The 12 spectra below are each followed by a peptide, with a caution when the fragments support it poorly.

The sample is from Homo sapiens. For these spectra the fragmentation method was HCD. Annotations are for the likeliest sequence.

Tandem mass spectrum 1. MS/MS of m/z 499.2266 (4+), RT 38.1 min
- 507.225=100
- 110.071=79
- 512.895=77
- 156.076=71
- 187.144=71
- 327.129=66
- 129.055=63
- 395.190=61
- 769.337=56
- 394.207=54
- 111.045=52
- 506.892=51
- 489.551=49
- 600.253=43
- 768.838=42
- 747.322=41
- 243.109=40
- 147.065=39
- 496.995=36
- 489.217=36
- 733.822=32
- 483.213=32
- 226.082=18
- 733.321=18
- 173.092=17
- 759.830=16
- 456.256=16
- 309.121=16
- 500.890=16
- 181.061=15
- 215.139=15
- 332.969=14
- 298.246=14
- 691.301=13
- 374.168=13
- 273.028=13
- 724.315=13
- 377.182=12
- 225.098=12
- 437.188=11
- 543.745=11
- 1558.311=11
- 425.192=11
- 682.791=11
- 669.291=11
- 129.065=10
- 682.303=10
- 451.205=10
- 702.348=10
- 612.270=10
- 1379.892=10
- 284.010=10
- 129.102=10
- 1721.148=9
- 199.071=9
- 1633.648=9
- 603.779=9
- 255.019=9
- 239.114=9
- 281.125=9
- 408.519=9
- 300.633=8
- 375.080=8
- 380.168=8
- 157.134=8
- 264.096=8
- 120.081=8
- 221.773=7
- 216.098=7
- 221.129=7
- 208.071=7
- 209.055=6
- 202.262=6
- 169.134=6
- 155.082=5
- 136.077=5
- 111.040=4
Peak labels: 156.076 -> y_1, 243.109 -> y_2, 380.168 -> y_3, 437.188 -> y_4, 600.253 -> y_5, 300.633 -> y_5^2+, 747.322 -> y_6, 374.168 -> y_6^2+, 543.745 -> y_9^2+, 612.270 -> y_10^2+, 408.519 -> y_10^3+, 669.291 -> y_11^2+, 733.321 -> y_13^2+, 489.217 -> y_13^3+, 768.838 -> y_14^2+, 512.895 -> y_14^3+, 225.098 -> y_2-H2O, 724.315 -> y_13-H2O^2+, 759.830 -> y_14-H2O^2+, 226.082 -> b_2-H2O, 327.129 -> b_3-H2O, 216.098 -> a_2, 110.071 -> imm. H, 120.081 -> imm. F, 136.077 -> imm. Y, 489.551 -> y_13^3+ isotope, 733.822 -> y_13^2+ isotope, 769.337 -> y_14^2+ isotope
Candidate sequences: {"ENTIAGANHTHTFYGHSH": "99%"}
Calculated monoisotopic mass: 1992.8827 Da

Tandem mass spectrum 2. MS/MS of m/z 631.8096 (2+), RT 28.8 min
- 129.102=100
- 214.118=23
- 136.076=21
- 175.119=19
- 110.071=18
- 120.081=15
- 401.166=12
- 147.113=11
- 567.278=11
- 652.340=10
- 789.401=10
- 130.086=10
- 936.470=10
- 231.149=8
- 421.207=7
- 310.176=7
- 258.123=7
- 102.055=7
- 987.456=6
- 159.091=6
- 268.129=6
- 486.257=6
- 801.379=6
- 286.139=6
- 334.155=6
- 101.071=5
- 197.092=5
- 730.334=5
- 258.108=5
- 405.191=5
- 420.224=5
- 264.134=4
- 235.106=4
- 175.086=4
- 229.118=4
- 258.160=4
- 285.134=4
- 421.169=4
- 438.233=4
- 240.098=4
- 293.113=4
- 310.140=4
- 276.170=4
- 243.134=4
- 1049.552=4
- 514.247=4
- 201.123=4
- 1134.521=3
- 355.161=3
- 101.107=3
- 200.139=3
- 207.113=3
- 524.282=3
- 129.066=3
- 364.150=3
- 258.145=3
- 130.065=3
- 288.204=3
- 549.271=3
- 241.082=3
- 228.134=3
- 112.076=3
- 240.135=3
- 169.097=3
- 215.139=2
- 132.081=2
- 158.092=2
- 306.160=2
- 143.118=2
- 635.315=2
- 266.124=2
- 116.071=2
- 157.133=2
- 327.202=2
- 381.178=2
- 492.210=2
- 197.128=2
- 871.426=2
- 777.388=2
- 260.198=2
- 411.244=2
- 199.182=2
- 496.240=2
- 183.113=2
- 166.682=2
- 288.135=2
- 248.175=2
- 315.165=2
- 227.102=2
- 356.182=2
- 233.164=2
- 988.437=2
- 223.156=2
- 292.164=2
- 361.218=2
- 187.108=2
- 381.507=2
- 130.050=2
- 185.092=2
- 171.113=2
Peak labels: 147.113 -> y_1, 310.176 -> y_2, 438.233 -> y_3, 567.278 -> y_4, 730.334 -> y_5, 801.379 -> y_6, 987.456 -> y_7, 1134.521 -> y_8, 276.170 -> b_2, 129.102 -> y_1-H2O, 130.086 -> y_1-NH3, 292.164 -> y_2-H2O, 420.224 -> y_3-H2O, 421.207 -> y_3-NH3, 549.271 -> y_4-H2O, 258.160 -> b_2-H2O, 258.145 -> b_4-H2O^2+, 101.107 -> a_1, 248.175 -> a_2, 364.150 -> internal AYE, 405.191 -> internal FWA, 421.169 -> internal YEQ, 492.210 -> internal AYEQ, 101.071 -> imm. Q, 102.055 -> imm. E, 120.081 -> imm. F, 136.076 -> imm. Y, 159.091 -> imm. W
Candidate sequences: {"KFWAYEQYK": "90%"}
Calculated monoisotopic mass: 1261.6132 Da

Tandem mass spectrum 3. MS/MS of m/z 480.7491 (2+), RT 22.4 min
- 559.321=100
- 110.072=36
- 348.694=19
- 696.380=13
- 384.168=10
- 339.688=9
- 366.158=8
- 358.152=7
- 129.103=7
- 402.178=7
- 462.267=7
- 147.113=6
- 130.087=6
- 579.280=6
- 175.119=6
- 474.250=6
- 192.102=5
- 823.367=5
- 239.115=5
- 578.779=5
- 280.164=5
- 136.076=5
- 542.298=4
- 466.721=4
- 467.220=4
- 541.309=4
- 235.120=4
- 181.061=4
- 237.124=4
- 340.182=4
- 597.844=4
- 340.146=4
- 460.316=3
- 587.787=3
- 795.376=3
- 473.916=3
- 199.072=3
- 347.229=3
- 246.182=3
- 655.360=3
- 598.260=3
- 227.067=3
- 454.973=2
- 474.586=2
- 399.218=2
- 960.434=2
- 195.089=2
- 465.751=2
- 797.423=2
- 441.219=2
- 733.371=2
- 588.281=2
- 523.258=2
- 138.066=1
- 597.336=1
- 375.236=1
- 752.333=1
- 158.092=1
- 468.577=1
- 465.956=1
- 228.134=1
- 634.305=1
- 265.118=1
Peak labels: 175.119 -> y_1, 375.236 -> y_3, 462.267 -> y_4, 559.321 -> y_5, 280.164 -> y_5^2+, 696.380 -> y_6, 348.694 -> y_6^2+, 797.423 -> y_7, 399.218 -> y_7^2+, 265.118 -> b_2, 402.178 -> b_3, 158.092 -> y_1-NH3, 541.309 -> y_5-H2O, 542.298 -> y_5-NH3, 339.688 -> y_6-H2O^2+, 340.182 -> y_6-NH3^2+, 384.168 -> b_3-H2O, 237.124 -> a_2, 235.120 -> internal HP, 239.115 -> internal TH, 110.072 -> imm. H, 136.076 -> imm. Y
Candidate sequences: {"YTHPSSLR": "99%"}
Calculated monoisotopic mass: 959.4825 Da

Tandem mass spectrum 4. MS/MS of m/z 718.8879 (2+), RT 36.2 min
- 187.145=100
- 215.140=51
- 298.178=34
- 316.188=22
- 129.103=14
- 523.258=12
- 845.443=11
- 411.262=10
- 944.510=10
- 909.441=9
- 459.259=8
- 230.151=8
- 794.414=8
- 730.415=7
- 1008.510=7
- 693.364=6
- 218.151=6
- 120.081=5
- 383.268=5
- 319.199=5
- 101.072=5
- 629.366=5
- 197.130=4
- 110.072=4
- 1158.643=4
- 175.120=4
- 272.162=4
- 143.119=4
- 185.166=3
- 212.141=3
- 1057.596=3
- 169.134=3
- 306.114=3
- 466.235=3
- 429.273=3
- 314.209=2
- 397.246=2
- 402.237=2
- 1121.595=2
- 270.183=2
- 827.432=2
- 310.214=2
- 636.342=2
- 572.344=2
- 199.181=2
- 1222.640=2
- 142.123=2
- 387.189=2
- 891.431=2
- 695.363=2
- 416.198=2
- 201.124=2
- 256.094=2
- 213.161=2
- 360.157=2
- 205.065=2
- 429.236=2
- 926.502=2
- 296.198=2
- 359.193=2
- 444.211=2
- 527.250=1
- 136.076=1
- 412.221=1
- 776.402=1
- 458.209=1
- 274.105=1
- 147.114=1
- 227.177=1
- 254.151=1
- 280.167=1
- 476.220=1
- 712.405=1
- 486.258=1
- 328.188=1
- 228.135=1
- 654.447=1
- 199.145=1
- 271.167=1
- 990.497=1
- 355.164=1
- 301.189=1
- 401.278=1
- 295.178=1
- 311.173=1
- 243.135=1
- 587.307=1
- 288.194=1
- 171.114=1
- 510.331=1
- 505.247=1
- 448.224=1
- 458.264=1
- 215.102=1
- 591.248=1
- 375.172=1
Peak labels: 218.151 -> y_2, 319.199 -> y_3, 466.235 -> y_4, 523.258 -> y_5, 636.342 -> y_6, 693.364 -> y_7, 794.414 -> y_8, 909.441 -> y_9, 1008.510 -> y_10, 1121.595 -> y_11, 1222.640 -> y_12, 215.140 -> b_2, 316.188 -> b_3, 429.273 -> b_4, 201.124 -> y_2-NH3, 301.189 -> y_3-H2O, 402.237 -> y_4-CH4SO, 448.224 -> y_4-H2O, 459.259 -> y_5-CH4SO, 505.247 -> y_5-H2O, 572.344 -> y_6-CH4SO, 629.366 -> y_7-CH4SO, 730.415 -> y_8-CH4SO, 776.402 -> y_8-H2O, 845.443 -> y_9-CH4SO, 891.431 -> y_9-H2O, 944.510 -> y_10-CH4SO, 990.497 -> y_10-H2O, 1057.596 -> y_11-CH4SO, 1158.643 -> y_12-CH4SO, 197.130 -> b_2-H2O, 298.178 -> b_3-H2O, 411.262 -> b_4-H2O, 510.331 -> b_5-H2O, 187.145 -> a_2, 288.194 -> a_3, 401.278 -> a_4, 143.119 -> internal GI-CO, 171.114 -> internal GI, 185.166 -> internal IV-CO, 205.065 -> internal GM[Oxidation], 212.141 -> internal TK-H2O, 213.161 -> internal IV, 215.102 -> internal VD, 228.135 -> internal GIG, 230.151 -> internal TK, 254.151 -> internal TGI-H2O, 256.094 -> internal DTG-H2O, 272.162 -> internal TGI, 274.105 -> internal DTG, 296.198 -> internal TIV-H2O, 306.114 -> internal GM[Oxidation]T, 314.209 -> internal TIV, 328.188 -> internal IVD, 375.172 -> internal GIGM[Oxidation], 387.189 -> internal DTGI, 429.236 -> internal TIVD
Candidate sequences: {"TLTIVDTGIGM[Oxidation]TKA": "50%", "TLTLVDTGIGM[Oxidation]TKA": "50%"}

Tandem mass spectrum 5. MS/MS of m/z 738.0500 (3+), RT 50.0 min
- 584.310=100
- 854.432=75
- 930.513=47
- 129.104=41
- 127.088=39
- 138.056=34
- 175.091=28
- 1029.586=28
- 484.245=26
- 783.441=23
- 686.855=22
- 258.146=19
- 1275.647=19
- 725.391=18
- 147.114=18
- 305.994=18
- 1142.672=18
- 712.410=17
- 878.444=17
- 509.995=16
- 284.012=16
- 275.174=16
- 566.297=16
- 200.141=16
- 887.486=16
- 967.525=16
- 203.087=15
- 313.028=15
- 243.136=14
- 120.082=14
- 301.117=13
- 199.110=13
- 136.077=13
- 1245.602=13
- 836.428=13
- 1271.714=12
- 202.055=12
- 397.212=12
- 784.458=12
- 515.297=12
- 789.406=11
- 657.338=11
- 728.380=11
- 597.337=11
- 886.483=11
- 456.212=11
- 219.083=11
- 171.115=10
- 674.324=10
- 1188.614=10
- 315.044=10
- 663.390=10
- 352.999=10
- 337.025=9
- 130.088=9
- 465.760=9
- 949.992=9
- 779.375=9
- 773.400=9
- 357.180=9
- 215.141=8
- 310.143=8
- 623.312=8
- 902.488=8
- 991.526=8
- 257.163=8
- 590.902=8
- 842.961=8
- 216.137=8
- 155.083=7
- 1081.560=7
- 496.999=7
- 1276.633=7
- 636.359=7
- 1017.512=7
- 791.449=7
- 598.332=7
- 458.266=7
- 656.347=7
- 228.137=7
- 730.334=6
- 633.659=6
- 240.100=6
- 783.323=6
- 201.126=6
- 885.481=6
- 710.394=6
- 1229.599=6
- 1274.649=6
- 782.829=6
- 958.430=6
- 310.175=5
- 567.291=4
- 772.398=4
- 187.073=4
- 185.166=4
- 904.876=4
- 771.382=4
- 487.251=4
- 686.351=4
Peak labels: 147.114 -> y_1, 275.174 -> y_2, 487.251 -> y_4, 584.310 -> y_5, 712.410 -> y_6, 783.441 -> y_7, 930.513 -> y_8, 465.760 -> y_8^2+, 1029.586 -> y_9, 515.297 -> y_9^2+, 1142.672 -> y_10, 1271.714 -> y_11, 636.359 -> y_11^2+, 842.961 -> y_15^2+, 171.115 -> b_1, 129.104 -> y_1-H2O, 130.088 -> y_1-NH3, 257.163 -> y_2-H2O, 566.297 -> y_5-H2O, 567.291 -> b_5-H2O, 258.146 -> a_2, 301.117 -> internal GEN, 310.143 -> internal PPD, 357.180 -> internal ENI, 120.082 -> imm. F
Candidate sequences: {"[Acetyl]-KDLEGENIEIVFAKPPDQK": "90%"}
Calculated monoisotopic mass: 2211.1423 Da

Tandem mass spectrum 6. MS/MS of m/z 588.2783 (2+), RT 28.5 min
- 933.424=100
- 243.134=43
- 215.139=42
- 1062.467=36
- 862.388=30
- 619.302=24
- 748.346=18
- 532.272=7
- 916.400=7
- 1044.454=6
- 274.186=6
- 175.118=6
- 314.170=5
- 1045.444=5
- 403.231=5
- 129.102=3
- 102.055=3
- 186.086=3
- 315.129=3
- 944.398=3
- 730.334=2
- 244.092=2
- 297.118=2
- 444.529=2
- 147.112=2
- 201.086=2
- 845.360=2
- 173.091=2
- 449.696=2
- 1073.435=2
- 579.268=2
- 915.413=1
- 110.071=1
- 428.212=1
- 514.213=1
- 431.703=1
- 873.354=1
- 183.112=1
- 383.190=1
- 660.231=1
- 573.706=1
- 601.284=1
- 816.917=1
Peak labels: 175.118 -> y_1, 274.186 -> y_2, 403.231 -> y_3, 532.272 -> y_4, 619.302 -> y_5, 748.346 -> y_6, 862.388 -> y_7, 933.424 -> y_8, 1062.467 -> y_9, 243.134 -> b_2, 314.170 -> b_3, 428.212 -> b_4, 730.334 -> y_6-H2O, 845.360 -> y_7-NH3, 915.413 -> y_8-H2O, 916.400 -> y_8-NH3, 1044.454 -> y_9-H2O, 1045.444 -> y_9-NH3, 215.139 -> a_2, 579.268 -> parent-H2O^2+, 173.091 -> internal EA-CO, 186.086 -> internal AN, 201.086 -> internal EA, 244.092 -> internal NE, 297.118 -> internal EAN-H2O, 315.129 -> internal EAN, 102.055 -> imm. E
Candidate sequences: {"IEANESEEVR": "99%"}
Calculated monoisotopic mass: 1174.5466 Da

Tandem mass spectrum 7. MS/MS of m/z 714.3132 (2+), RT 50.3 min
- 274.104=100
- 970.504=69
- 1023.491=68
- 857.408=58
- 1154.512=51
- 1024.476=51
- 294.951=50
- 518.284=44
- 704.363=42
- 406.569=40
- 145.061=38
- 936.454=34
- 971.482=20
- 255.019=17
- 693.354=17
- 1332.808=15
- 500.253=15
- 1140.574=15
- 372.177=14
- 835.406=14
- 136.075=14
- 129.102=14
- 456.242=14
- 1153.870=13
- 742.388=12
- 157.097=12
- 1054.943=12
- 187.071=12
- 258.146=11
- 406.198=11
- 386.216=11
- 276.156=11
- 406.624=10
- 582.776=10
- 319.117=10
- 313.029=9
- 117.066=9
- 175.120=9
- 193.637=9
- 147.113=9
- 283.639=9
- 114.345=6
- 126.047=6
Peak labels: 147.113 -> y_1, 276.156 -> y_2, 518.284 -> y_4, 704.363 -> y_5, 835.406 -> y_6, 936.454 -> y_7, 1023.491 -> y_8, 1154.512 -> y_9, 145.061 -> b_2, 274.104 -> b_3, 129.102 -> y_1-H2O, 258.146 -> y_2-H2O, 117.066 -> a_2, 187.071 -> internal GE, 372.177 -> internal LEE
Candidate sequences: {"SGEMSTMWLEEK": "99%"}
Calculated monoisotopic mass: 1426.6109 Da

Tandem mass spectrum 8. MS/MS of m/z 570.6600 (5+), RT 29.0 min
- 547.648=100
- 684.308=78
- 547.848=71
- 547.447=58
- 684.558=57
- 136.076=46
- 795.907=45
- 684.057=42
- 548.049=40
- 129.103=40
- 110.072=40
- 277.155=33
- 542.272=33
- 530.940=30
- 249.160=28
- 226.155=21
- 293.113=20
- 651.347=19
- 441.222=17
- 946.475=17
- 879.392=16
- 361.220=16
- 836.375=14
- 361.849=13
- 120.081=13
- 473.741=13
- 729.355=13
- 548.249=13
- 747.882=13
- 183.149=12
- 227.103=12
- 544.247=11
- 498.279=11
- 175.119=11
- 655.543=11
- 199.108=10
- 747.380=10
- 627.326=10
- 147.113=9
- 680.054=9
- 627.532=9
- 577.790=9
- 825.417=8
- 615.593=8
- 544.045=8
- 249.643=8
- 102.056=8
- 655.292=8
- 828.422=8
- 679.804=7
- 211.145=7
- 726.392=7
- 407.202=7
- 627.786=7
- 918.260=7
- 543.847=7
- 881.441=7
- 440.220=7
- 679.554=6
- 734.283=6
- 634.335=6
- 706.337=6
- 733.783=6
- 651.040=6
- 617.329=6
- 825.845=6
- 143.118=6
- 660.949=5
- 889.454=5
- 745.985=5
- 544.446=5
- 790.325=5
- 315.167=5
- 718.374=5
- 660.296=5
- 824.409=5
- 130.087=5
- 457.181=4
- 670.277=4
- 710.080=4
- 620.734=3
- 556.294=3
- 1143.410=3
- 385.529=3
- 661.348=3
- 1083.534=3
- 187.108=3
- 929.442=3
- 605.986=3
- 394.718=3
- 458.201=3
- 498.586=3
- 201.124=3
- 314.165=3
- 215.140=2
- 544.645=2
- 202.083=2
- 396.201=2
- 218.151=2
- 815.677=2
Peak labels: 175.119 -> y_1, 361.220 -> y_3, 498.279 -> y_4, 249.643 -> y_4^2+, 627.326 -> y_5, 314.165 -> y_5^2+, 726.392 -> y_6, 889.454 -> y_7, 946.475 -> y_8, 473.741 -> y_8^2+, 1083.534 -> y_9, 542.272 -> y_9^2+, 361.849 -> y_9^3+, 577.790 -> y_10^2+, 385.529 -> y_10^3+, 634.335 -> y_11^2+, 747.380 -> y_13^2+, 498.586 -> y_13^3+, 795.907 -> y_14^2+, 530.940 -> y_14^3+, 605.986 -> y_16^3+, 227.103 -> b_2, 929.442 -> y_8-NH3, 199.108 -> a_2, 102.056 -> imm. E, 110.072 -> imm. H, 136.076 -> imm. Y, 747.882 -> y_13^2+ isotope
Candidate sequences: {"PEC[Carbamidomethyl]EADDGC[Carbamidomethyl]PKPPEIAHGYVEHSVR": "98%"}
Calculated monoisotopic mass: 2848.2545 Da

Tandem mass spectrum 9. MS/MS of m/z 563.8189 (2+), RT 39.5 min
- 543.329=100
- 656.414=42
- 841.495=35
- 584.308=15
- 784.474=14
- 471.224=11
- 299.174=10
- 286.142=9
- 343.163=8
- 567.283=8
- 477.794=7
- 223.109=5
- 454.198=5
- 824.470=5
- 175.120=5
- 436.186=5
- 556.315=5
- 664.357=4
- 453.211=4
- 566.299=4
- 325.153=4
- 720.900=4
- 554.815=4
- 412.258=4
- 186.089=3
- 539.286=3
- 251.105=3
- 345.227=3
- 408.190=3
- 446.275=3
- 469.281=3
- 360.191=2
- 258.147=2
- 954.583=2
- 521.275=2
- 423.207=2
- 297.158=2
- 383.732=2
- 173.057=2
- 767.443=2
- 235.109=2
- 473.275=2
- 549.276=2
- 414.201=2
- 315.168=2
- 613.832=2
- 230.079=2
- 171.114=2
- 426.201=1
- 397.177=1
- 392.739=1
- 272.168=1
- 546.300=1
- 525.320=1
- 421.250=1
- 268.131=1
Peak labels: 175.120 -> y_1, 345.227 -> y_3, 446.275 -> y_4, 543.329 -> y_5, 272.168 -> y_5^2+, 656.414 -> y_6, 784.474 -> y_7, 392.739 -> y_7^2+, 841.495 -> y_8, 421.250 -> y_8^2+, 954.583 -> y_9, 477.794 -> y_9^2+, 173.057 -> b_2, 286.142 -> b_3, 343.163 -> b_4, 471.224 -> b_5, 584.308 -> b_6, 525.320 -> y_5-H2O, 767.443 -> y_7-NH3, 383.732 -> y_7-H2O^2+, 824.470 -> y_8-NH3, 469.281 -> y_9-NH3^2+, 268.131 -> b_3-H2O, 325.153 -> b_4-H2O, 453.211 -> b_5-H2O, 454.198 -> b_5-NH3, 566.299 -> b_6-H2O, 567.283 -> b_6-NH3, 258.147 -> a_3, 315.168 -> a_4, 556.315 -> a_6, 554.815 -> parent-H2O^2+, 171.114 -> internal LG, 186.089 -> internal GQ, 299.174 -> internal LGQ, 412.258 -> internal LGQL, 414.201 -> internal DLGQ
Candidate sequences: {"GDLGQLPTGIR": "99%"}
Calculated monoisotopic mass: 1125.6142 Da

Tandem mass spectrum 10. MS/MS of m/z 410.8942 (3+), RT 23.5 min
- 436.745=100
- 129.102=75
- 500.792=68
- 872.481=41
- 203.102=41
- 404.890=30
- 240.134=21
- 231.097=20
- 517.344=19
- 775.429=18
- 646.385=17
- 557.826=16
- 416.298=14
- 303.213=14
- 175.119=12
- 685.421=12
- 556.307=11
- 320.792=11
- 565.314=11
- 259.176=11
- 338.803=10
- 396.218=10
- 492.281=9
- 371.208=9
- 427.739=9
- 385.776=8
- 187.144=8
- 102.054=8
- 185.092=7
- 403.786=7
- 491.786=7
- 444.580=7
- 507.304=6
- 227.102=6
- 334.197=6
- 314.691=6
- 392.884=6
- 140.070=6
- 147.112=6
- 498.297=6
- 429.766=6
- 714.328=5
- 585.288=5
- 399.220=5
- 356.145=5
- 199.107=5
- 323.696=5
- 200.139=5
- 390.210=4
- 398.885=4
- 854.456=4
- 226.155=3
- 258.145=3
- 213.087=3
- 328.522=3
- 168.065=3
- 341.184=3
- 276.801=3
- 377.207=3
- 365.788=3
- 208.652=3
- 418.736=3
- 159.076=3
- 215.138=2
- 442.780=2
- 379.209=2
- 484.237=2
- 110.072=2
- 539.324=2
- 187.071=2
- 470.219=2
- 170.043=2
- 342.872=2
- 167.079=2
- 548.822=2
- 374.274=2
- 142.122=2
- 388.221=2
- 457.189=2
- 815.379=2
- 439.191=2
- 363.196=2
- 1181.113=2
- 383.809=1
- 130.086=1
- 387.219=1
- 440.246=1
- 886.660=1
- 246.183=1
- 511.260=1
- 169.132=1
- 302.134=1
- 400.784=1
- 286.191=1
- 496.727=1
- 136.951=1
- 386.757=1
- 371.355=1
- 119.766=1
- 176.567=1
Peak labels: 175.119 -> y_1, 303.213 -> y_2, 416.298 -> y_3, 208.652 -> y_3^2+, 517.344 -> y_4, 259.176 -> y_4^2+, 646.385 -> y_5, 323.696 -> y_5^2+, 775.429 -> y_6, 388.221 -> y_6^2+, 872.481 -> y_7, 436.745 -> y_7^2+, 500.792 -> y_8^2+, 334.197 -> y_8^3+, 565.314 -> y_9^2+, 231.097 -> b_2, 585.288 -> b_5, 714.328 -> b_6, 815.379 -> b_7, 200.139 -> y_3-NH3^2+, 314.691 -> y_5-H2O^2+, 379.209 -> y_6-H2O^2+, 427.739 -> y_7-H2O^2+, 491.786 -> y_8-H2O^2+, 492.281 -> y_8-NH3^2+, 556.307 -> y_9-H2O^2+, 213.087 -> b_2-H2O, 341.184 -> b_3-H2O, 203.102 -> a_2, 404.890 -> parent-H2O^3+, 187.144 -> internal TL-CO, 199.107 -> internal PE-CO, 215.138 -> internal TL, 226.155 -> internal KP, 227.102 -> internal PE, 240.134 -> internal EK-H2O, 258.145 -> internal EK, 356.145 -> internal PEE, 457.189 -> internal PEET, 484.237 -> internal EKPE, 102.054 -> imm. E
Candidate sequences: {"TEKPEETLKR": "99%"}
Calculated monoisotopic mass: 1229.6616 Da

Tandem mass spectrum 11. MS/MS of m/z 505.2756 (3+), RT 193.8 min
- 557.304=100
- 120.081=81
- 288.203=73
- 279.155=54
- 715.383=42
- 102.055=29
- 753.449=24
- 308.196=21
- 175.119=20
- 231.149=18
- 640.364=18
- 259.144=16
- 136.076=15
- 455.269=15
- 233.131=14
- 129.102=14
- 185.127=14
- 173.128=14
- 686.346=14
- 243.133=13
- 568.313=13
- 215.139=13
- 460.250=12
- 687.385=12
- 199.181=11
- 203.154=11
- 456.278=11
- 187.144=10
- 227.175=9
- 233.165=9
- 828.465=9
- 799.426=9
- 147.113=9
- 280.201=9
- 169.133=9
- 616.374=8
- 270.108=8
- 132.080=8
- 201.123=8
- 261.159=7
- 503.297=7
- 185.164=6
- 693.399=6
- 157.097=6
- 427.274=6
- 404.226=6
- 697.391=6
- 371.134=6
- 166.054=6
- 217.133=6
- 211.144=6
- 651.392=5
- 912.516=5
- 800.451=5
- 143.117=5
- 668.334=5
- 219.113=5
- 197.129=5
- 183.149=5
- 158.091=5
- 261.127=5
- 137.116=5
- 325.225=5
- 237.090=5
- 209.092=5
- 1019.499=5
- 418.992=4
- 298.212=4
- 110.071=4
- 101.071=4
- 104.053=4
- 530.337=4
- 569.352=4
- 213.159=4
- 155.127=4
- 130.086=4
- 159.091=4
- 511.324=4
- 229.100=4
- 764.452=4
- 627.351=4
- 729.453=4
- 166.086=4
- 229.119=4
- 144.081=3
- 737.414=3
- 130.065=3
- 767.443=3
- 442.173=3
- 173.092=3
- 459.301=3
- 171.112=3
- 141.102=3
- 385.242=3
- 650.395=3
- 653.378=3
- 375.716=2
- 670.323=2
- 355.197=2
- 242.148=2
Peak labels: 175.119 -> y_1, 288.203 -> y_2, 460.250 -> y_4, 557.304 -> y_5, 279.155 -> y_5^2+, 686.346 -> y_6, 799.426 -> y_7, 627.351 -> y_11^2+, 261.127 -> b_2, 568.313 -> b_5, 715.383 -> b_6, 828.465 -> b_7, 158.091 -> y_1-NH3, 668.334 -> y_6-H2O, 197.129 -> b_2-CH4SO, 233.131 -> a_2, 687.385 -> a_6, 183.149 -> internal LP-CO, 201.123 -> internal DL-CO, 211.144 -> internal LP, 215.139 -> internal LE-CO, 229.119 -> internal DL, 233.165 -> internal LF-CO, 243.133 -> internal LE, 261.159 -> internal LF, 270.108 -> internal PGD, 308.196 -> internal LPP, 697.391 -> internal PPLFLE, 102.055 -> imm. E, 104.053 -> imm. M, 120.081 -> imm. F
Candidate sequences: {"M[Oxidation]LPPLFLEPGDLR": "99%"}
Calculated monoisotopic mass: 1512.8010 Da

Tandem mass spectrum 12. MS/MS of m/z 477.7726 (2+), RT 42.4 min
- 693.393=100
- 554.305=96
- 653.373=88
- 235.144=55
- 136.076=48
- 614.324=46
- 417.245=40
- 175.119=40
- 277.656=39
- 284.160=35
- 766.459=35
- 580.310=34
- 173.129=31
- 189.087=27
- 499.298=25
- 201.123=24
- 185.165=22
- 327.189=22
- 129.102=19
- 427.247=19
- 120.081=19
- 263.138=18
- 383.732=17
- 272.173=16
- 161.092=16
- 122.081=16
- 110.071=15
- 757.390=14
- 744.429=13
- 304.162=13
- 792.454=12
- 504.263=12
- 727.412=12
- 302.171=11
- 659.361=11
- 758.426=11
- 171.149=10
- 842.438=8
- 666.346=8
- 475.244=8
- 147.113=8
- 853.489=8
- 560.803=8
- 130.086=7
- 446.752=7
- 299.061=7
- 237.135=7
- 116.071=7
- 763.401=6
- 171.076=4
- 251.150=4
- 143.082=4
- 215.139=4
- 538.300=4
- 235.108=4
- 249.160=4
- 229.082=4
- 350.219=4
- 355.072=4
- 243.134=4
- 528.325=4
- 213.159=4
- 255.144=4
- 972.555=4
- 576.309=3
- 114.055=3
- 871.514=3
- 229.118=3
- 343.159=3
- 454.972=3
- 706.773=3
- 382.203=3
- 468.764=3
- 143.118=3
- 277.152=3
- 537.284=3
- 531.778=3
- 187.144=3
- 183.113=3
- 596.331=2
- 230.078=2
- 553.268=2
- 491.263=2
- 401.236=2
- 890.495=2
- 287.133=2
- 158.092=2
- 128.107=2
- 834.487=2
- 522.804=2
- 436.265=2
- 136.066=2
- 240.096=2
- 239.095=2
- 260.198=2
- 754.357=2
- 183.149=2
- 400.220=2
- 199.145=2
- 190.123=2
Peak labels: 175.119 -> y_1, 304.162 -> y_2, 417.245 -> y_3, 554.305 -> y_4, 277.656 -> y_4^2+, 653.373 -> y_5, 327.189 -> y_5^2+, 766.459 -> y_6, 383.732 -> y_6^2+, 853.489 -> y_7, 427.247 -> y_7^2+, 189.087 -> b_2, 302.171 -> b_3, 401.236 -> b_4, 538.300 -> b_5, 158.092 -> y_1-NH3, 287.133 -> y_2-NH3, 400.220 -> y_3-NH3, 171.076 -> b_2-H2O, 284.160 -> b_3-H2O, 161.092 -> a_2, 468.764 -> parent-H2O^2+, 173.129 -> internal SI-CO, 183.113 -> internal SI-H2O, 185.165 -> internal IV-CO, 201.123 -> internal SI, 213.159 -> internal IV, 215.139 -> internal LE-CO, 237.135 -> internal VH, 243.134 -> internal LE, 251.150 -> internal HL, 350.219 -> internal IVH, 110.071 -> imm. H
Candidate sequences: {"TSIVHLER": "99%"}
Calculated monoisotopic mass: 953.5294 Da